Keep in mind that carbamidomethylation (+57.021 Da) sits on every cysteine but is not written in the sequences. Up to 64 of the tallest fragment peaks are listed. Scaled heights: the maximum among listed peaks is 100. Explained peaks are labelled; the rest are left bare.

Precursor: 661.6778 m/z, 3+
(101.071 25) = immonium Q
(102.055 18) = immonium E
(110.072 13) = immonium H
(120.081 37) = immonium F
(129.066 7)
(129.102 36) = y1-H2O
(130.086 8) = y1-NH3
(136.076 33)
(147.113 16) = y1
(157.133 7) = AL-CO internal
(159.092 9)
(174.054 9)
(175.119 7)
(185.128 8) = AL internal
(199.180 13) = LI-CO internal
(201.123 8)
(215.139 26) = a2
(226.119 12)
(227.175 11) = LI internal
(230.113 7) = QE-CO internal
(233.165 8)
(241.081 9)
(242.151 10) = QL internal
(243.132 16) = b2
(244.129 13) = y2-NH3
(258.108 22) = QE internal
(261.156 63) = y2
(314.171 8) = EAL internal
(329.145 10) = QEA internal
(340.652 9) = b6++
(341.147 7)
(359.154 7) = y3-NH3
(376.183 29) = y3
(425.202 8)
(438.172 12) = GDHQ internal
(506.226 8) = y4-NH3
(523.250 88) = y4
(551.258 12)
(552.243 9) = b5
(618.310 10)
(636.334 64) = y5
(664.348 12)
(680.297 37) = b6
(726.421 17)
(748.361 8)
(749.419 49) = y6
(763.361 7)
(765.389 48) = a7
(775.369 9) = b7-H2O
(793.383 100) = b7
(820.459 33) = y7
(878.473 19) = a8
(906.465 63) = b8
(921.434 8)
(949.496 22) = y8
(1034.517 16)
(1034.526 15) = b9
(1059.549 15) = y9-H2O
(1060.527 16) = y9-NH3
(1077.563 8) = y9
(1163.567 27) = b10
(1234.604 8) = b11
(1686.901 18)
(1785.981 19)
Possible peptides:
1. LEGDHQLIQEALIFDNK (0.99)
PTMs: none
Chemical formula: C88H139N23O29
Calculated monoisotopic mass: 1982.0109 Da
Mass error: +0.3 ppm
Explained intensity: 81%
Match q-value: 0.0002
Neutral mass: 1982.012 Da
Residues the ladder does not order: L1-E2, G3-H5

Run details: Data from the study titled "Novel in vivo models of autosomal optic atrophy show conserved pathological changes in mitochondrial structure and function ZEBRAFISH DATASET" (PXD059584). The sample material stems from Danio rerio. The sample: material: larval heads. Proteins were digested with trypsin. Spectra from Q Exactive. Fragment peaks have been charge-reduced to 1+ wherever their charge could be determined.